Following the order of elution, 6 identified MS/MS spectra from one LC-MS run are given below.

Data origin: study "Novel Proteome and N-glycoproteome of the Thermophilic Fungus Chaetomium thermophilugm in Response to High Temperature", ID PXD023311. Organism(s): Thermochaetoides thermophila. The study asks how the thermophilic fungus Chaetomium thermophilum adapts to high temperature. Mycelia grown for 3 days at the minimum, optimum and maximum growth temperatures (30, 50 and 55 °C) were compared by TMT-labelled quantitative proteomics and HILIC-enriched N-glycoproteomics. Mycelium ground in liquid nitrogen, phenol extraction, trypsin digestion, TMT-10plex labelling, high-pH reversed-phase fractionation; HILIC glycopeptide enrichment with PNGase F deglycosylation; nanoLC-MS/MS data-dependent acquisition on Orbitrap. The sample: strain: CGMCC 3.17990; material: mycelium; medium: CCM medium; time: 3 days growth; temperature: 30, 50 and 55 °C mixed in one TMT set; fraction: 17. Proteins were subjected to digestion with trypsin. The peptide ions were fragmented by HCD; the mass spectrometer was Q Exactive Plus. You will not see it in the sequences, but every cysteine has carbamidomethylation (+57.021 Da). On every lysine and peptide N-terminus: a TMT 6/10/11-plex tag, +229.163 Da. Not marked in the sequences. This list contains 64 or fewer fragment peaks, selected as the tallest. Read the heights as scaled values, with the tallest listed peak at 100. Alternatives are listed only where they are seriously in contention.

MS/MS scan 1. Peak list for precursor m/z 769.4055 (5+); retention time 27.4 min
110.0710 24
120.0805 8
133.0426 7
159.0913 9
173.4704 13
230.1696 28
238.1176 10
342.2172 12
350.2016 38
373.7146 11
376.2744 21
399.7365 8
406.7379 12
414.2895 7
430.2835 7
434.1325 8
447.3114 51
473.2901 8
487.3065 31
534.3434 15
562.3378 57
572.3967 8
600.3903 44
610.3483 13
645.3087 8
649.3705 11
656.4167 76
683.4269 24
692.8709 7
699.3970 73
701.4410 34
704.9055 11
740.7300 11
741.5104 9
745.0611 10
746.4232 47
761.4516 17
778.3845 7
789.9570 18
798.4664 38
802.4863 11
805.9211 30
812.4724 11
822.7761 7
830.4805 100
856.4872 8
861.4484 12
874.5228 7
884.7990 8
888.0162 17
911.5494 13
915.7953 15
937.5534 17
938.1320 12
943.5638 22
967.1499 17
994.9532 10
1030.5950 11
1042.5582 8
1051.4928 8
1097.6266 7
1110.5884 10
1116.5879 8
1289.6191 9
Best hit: SLGLTEISCADFVHKDPETGEWLVHDAK via the M+1 peak
Conf.: near certain, 99%
Mods: only the fixed ones
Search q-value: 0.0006
From protein: Putative lipid-binding protein (CTHT_0056130, G0SC68)
Residues the ladder does not order: S1-L2, A10-D11, F12-V13, H14-D16, P17-E18, T19-E21
Peak identities: 110.0710 [imm. H], 120.0805 [imm. F], 133.0426 [imm. C(cam)], 159.0913 [imm. W], 230.1696 [intact tag], 350.2016 [y4++], 376.2744 [y1], 399.7365 [y5++], 430.2835 [b2], 434.1325 [internal SCAD], 447.3114 [y2], 473.2901 [internal KD], 487.3065 [b3], 562.3378 [y3], 572.3967 [a4], 600.3903 [b4], 610.3483 [internal HKD], 683.4269 [b5-H2O], 692.8709 [y10++], 699.3970 [y4], 701.4410 [b5], 740.7300 [y15+++], 798.4664 [y5], 802.4863 [a6], 805.9211 [y12++], 812.4724 [b6-H2O], 822.7761 [y17+++], 830.4805 [b6], 884.7990 [y19+++], 911.5494 [y6], 915.7953 [b21+++], 938.1320 [y20+++], 943.5638 [b7], 967.1499 [y21+++], 1030.5950 [b8], 1097.6266 [y7], 1110.5884 [y15++], 1116.5879 [b16++]

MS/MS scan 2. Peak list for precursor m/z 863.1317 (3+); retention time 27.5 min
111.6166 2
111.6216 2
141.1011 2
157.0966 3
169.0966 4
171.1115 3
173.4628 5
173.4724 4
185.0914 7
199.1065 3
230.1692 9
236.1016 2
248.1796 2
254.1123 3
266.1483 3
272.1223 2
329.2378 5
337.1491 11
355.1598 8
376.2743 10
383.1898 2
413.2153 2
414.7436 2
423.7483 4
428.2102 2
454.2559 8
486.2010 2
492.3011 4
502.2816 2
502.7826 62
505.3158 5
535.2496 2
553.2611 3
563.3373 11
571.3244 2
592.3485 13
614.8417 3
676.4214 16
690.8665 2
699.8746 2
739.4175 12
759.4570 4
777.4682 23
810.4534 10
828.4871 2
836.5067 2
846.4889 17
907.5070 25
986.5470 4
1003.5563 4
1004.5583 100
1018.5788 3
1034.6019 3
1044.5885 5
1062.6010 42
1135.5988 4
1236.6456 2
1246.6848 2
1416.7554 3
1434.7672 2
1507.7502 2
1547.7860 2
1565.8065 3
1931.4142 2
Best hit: VYALTSPTPSSTM[+15.9949]PPAFSEK via the M+2 peak
Conf.: very likely, 90%
Mods: oxidation on M13
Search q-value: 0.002
From protein: Inosine/uridine-preferring nucleoside hydrolase domain-containing protein (CTHT_0060110, G0SEY2)
Residues the ladder does not order: S6-T8, P9-S10, S11-T12
Peak identities: 141.1011 [internal PA-CO], 157.0966 [internal SP-CO], 169.0966 [internal PA], 171.1115 [internal PT-CO], 185.0914 [internal SP], 199.1065 [internal PT], 230.1692 [intact tag], 254.1123 [internal PSS-H2O], 266.1483 [internal PPA], 272.1223 [internal PSS], 329.2378 [b1], 376.2743 [y1], 383.1898 [internal SPTP], 413.2153 [internal PPAF], 454.2559 [y6++], 492.3011 [b2], 502.7826 [y7++], 505.3158 [y2], 563.3373 [b3], 592.3485 [y3], 676.4214 [b4], 739.4175 [y4], 759.4570 [b5-H2O], 777.4682 [b5], 810.4534 [y5], 846.4889 [b6-H2O], 907.5070 [y6], 986.5470 [y7-H2O], 1004.5583 [y7], 1034.6019 [a8], 1044.5885 [b8-H2O], 1062.6010 [b8], 1246.6848 [b10], 1416.7554 [b12-H2O], 1434.7672 [b12]

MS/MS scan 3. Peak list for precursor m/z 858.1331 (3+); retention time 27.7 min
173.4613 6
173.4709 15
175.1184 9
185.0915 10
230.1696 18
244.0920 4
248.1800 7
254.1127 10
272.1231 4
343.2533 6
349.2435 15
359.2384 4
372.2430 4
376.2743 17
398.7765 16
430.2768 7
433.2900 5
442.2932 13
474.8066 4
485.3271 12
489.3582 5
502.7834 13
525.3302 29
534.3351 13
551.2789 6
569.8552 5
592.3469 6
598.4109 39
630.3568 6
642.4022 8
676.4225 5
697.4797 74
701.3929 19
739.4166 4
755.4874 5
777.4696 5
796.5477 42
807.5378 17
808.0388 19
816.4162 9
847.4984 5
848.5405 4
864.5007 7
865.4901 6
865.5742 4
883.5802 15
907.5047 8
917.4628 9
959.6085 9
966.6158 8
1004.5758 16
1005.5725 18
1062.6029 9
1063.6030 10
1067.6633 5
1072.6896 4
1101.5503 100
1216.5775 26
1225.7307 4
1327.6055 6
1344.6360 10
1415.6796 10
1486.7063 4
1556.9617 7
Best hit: AAILVVSTTAAQDPSTDAAEAALR via the M+1 peak
Conf.: near certain, 99%
Mods: only the fixed ones
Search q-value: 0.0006
From protein: MoaB/Mog domain-containing protein (CTHT_0034580, G0S6E0)
Residues the ladder does not order: A1-A2, P14-S15, A19-E20, A22-L23
Peak identities: 175.1184 [y1], 185.0915 [internal PS], 230.1696 [intact tag], 244.0920 [internal QD], 254.1127 [internal AAE-H2O], 272.1231 [internal AAE], 359.2384 [y3], 372.2430 [b2], 430.2768 [y4], 485.3271 [b3], 551.2789 [y11++], 598.4109 [b4], 630.3568 [y6], 697.4797 [b5], 701.3929 [y7], 796.5477 [b6], 816.4162 [y8], 865.5742 [b7-H2O], 883.5802 [b7], 917.4628 [y9], 966.6158 [b8-H2O], 1067.6633 [b9-H2O], 1101.5503 [y11], 1216.5775 [y12], 1327.6055 [y13-NH3], 1344.6360 [y13], 1415.6796 [y14], 1486.7063 [y15]

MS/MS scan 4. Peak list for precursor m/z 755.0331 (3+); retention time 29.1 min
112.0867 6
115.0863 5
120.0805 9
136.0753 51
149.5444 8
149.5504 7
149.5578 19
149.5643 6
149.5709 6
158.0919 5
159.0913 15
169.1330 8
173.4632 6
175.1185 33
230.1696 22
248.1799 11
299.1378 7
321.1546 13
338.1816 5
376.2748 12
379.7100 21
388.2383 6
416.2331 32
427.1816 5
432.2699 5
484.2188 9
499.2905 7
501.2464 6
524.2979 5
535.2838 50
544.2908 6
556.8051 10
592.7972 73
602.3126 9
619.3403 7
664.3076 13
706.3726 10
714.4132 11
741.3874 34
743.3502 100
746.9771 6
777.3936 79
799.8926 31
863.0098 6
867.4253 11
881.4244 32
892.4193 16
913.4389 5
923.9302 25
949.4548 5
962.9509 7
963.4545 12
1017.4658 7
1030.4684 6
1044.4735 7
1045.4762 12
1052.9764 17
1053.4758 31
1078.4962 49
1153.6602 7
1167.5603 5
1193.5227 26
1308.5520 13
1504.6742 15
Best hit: GEWRPVDDWDLYYYR via the M+1 peak
Conf.: near certain, 99%
Mods: only the fixed ones
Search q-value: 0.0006
From protein: DUF8035 domain-containing protein (CTHT_0014550, G0S1R6)
Residues the ladder does not order: G1-E2, P5-V6
Peak identities: 112.0867 [imm. R-NH3], 136.0753 [imm. Y], 158.0919 [y1-NH3], 159.0913 [imm. W], 175.1185 [y1], 230.1696 [intact tag], 321.1546 [y2-NH3], 338.1816 [y2], 379.7100 [b4++], 388.2383 [a2], 416.2331 [b2], 427.1816 [internal PVDD], 484.2188 [y3-NH3], 501.2464 [y3], 535.2838 [b7++], 592.7972 [b8++], 602.3126 [b3], 664.3076 [y4], 741.3874 [b4-NH3], 743.3502 [b10++], 777.3936 [y5], 799.8926 [b11++], 881.4244 [b12++], 892.4193 [y6], 923.9302 [y13++], 962.9509 [b13++], 963.4545 [b13++ 13C], 1078.4962 [y7], 1167.5603 [b8-NH3], 1193.5227 [y8], 1308.5520 [y9], 1504.6742 [y11]

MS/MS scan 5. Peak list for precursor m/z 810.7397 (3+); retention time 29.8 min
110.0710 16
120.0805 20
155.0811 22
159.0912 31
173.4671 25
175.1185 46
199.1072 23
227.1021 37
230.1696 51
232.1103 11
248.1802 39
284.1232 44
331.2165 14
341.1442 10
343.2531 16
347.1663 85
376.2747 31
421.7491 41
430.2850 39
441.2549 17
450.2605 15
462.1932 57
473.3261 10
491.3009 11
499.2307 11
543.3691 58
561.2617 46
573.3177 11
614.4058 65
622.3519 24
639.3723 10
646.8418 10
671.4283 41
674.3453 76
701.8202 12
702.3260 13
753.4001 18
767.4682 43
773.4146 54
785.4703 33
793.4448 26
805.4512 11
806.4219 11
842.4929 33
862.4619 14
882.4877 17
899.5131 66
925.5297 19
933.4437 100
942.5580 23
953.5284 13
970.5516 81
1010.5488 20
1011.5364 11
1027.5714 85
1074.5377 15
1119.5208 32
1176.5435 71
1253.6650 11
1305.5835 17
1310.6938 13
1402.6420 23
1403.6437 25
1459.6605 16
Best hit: TVLAGNGGAGPEGWCVLVDGDR via the M+1 peak
Conf.: near certain, 99%
Mods: only the fixed ones
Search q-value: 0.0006
From protein: CoA-binding domain-containing protein (CTHT_0036710, G0S7L1)
Residues the ladder does not order: G20-D21
Peak identities: 155.0811 [internal GP], 159.0912 [imm. W], 175.1185 [y1], 199.1072 [internal PE-CO], 227.1021 [internal PE], 230.1696 [intact tag], 284.1232 [internal GPE], 331.2165 [b1], 341.1442 [internal GPEG], 347.1663 [y3], 430.2850 [b2], 462.1932 [y4], 543.3691 [b3], 561.2617 [y5], 614.4058 [b4], 671.4283 [b5], 674.3453 [y6], 701.8202 [y12++], 702.3260 [y12++ 13C], 773.4146 [y7], 785.4703 [b6], 842.4929 [b7], 882.4877 [b8-NH3], 899.5131 [b8], 933.4437 [y8], 942.5580 [a9], 953.5284 [b9-NH3], 970.5516 [b9], 1010.5488 [b10-NH3], 1027.5714 [b10], 1119.5208 [y9], 1176.5435 [y10], 1253.6650 [b12], 1305.5835 [y11], 1310.6938 [b13], 1402.6420 [y12], 1403.6437 [y12 13C], 1459.6605 [y13]

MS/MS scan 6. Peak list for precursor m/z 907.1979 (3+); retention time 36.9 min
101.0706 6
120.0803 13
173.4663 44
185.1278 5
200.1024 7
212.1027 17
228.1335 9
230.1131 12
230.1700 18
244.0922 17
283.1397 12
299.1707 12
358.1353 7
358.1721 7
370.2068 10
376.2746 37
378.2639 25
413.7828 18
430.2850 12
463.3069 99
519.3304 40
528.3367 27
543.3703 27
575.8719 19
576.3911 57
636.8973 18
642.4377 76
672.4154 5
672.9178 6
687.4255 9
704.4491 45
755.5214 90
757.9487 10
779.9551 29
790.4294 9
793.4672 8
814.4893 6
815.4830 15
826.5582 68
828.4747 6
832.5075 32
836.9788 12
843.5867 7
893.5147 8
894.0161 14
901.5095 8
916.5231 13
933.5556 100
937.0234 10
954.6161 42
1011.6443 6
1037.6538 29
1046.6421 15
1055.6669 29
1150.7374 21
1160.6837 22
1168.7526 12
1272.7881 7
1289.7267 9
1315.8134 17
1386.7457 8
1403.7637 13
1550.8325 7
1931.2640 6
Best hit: TVLVLAQTLFNENITQQISK via the M+1 peak
Conf.: near certain, 99%
Mods: only the fixed ones
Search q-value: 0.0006
From protein: Eukaryotic translation initiation factor 5-like protein (CTHT_0024540, G0S5E7)
Residues the ladder does not order: T1-V2
Peak identities: 101.0706 [imm. Q], 120.0803 [imm. F], 185.1278 [internal LA], 200.1024 [internal AQ], 212.1027 [internal QT-H2O], 228.1335 [internal NI], 230.1131 [internal QT], 230.1700 [intact tag], 244.0922 [internal NE], 358.1353 [internal NEN], 358.1721 [internal TQQ], 370.2068 [internal QQI], 376.2746 [y1], 430.2850 [b2], 463.3069 [y2], 543.3703 [b3], 576.3911 [y3], 642.4377 [b4], 687.4255 [y4-NH3], 704.4491 [y4], 755.5214 [b5], 814.4893 [y5-H2O], 815.4830 [y5-NH3], 826.5582 [b6], 832.5075 [y5], 916.5231 [y6-NH3], 933.5556 [y6], 954.6161 [b7], 1037.6538 [b8-H2O], 1046.6421 [y7], 1055.6669 [b8], 1150.7374 [b9-H2O], 1160.6837 [y8], 1168.7526 [b9], 1289.7267 [y9], 1315.8134 [b10], 1386.7457 [y10-NH3], 1403.7637 [y10], 1550.8325 [y11]